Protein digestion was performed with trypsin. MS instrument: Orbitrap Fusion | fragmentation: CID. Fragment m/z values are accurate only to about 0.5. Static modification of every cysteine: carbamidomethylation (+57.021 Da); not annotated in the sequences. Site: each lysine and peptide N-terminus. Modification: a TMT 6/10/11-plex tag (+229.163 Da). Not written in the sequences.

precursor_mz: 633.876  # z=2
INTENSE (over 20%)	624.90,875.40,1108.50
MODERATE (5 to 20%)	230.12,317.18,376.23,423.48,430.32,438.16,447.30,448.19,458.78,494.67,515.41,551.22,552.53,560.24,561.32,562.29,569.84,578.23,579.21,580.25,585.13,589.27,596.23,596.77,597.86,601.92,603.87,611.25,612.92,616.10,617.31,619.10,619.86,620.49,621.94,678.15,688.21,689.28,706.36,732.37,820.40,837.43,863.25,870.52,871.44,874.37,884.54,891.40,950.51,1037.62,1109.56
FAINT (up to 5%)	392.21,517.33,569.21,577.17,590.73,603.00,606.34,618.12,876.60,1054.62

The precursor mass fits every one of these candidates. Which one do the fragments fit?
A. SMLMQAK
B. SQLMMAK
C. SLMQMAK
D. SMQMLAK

(C)

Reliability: almost certain
Marked peaks: y_1 +K = 376.23 | y_2 +A = 447.30 | y_3 +M = 578.23 | y_4 +Q = 706.36 | y_5 +M = 837.43 | y_6 +L = 950.51 | b_1 +S = 317.18 | b_2 +L = 430.32 | b_3 +M = 561.32 | b_4 +Q = 689.28 | b_5 +M = 820.40 | b_6 +A = 891.40 | y_3-H2O = 560.24 | b_6-NH3 = 874.37 | p-H2O++ = 624.90 | b_3 iso1 = 562.29